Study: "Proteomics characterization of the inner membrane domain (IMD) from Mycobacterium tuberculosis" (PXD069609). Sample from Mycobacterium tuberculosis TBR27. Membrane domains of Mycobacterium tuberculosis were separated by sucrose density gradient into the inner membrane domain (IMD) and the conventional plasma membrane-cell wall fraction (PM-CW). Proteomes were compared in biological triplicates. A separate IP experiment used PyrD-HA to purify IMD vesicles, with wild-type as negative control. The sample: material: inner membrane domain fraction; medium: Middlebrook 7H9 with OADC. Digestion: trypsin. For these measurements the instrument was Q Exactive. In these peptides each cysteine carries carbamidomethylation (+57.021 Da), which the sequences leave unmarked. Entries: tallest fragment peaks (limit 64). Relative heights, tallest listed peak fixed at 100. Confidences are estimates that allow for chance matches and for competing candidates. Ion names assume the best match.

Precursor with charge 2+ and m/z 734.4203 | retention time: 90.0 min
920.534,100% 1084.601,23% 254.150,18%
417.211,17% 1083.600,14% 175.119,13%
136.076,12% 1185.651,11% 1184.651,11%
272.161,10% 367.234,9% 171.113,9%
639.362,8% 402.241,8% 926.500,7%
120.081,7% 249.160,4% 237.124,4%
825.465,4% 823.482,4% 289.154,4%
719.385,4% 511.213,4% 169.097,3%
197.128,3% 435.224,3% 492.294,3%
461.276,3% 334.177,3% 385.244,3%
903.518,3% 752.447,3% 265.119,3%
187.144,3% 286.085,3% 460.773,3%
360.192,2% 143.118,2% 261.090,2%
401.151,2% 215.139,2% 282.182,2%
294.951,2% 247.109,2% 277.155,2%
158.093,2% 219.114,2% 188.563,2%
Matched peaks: y1 at 175.119, y4 at 492.294, y5 at 639.362, y6 at 752.447, y7 at 823.482, y8 at 920.534, y8 2+ at 460.773, y9 at 1083.600, y10 at 1184.651, b2 at 171.113, b4 at 385.244, y1-NH3 at 158.093, y8-NH3 at 903.518, b4-H2O at 367.234, a2 at 143.118, int. PA at 169.097, int. LT-CO at 187.144, int. LT-H2O at 197.128, int. LT at 215.139, int. TY-CO at 237.124, int. TY-H2O at 247.109, int. GLT-H2O at 254.150, int. TY at 265.119, int. GLT at 272.161, int. PAL at 282.182, int. GLTY at 435.224, imm. F at 120.081, imm. Y at 136.076, y10 isotope at 1185.651
Matches: {"IGLTYPALFGFLR": 0.99}
Calculated monoisotopic mass: 1466.8286 Da
Matched intensity: 74%
Bond coverage: 9 of 12
Taxon: Mycobacterium tuberculosis
Neutral mass: 1466.826 Da
Stretches of unproven order: I1-G2, G10-L12